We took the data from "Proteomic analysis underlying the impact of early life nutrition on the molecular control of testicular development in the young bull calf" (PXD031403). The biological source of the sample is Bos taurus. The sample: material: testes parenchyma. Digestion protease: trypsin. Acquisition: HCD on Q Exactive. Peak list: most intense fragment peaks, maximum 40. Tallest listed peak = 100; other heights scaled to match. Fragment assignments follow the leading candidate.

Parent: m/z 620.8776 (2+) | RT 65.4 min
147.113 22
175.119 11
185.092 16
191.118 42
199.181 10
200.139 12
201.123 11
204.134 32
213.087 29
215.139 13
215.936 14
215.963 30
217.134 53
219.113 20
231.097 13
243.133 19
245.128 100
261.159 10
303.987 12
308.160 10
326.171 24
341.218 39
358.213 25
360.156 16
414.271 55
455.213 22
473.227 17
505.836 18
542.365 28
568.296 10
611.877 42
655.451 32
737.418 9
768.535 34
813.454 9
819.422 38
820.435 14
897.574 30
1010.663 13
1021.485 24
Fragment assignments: y1 (147.113) | y2 (204.134) | b2-H2O (213.087) | internal TL (215.139) | b2 (231.097) | internal LE (243.133) | b3-H2O (326.171) | y4 (414.271) | b4-H2O (455.213) | b4 (473.227) | y9(2+) (505.836) | y5 (542.365) | b5-H2O (568.296) | precursor-H2O(2+) (611.877) | y6 (655.451) | y7 (768.535) | y8 (897.574) | y9 (1010.663)
Sequences that fit: {"ETLELLKPIGK": 0.99}
Modifications: none
Molecular formula: C57H101N13O17
Theoretical neutral mass: 1239.7438 Da
Precursor mass error: -2.6 ppm
Share of listed intensity explained: 46%
Backbone bonds with an ion: 8 of 10
Protein match: Nestin (NES, A0AAA9SDR8)
Residues: 619-629
Species: Bos taurus